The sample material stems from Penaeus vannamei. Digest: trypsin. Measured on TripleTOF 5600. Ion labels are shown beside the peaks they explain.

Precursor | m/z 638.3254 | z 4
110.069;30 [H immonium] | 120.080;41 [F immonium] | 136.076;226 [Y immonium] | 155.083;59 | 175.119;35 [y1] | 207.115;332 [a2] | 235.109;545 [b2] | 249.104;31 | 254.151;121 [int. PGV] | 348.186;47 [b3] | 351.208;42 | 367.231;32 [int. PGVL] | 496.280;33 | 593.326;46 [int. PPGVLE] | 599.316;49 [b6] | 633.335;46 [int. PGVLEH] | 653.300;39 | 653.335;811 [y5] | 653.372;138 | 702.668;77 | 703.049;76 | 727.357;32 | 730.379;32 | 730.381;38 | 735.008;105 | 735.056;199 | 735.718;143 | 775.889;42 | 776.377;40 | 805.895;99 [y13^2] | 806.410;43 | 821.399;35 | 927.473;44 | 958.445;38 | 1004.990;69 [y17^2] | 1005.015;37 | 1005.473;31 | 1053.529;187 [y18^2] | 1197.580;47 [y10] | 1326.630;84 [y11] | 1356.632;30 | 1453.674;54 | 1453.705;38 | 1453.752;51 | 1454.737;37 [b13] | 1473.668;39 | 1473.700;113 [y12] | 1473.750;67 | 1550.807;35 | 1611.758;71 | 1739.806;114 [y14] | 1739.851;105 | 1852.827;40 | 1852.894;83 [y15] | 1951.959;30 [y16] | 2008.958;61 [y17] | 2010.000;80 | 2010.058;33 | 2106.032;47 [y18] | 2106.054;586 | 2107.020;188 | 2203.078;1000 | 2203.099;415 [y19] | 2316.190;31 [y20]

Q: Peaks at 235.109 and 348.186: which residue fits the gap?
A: The peaks are 113.077 apart, matching leucine or isoleucine (L/I) with residue mass 113.084.

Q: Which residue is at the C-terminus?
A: Arginine, written R.

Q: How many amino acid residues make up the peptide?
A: 22 residues.

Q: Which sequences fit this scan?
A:
#1 YALPPGVLEHFETATRDPSFFR (confidence 0.99)

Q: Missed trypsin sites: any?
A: 1 found, after R16.

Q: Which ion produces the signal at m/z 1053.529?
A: The ion y18^2 gives the peak at m/z 1053.529; it corresponds to the last 18 residues (PGVLEHFETATRDPSFFR), charge 2+.

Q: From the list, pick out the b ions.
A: b2, b3, b6 and b13.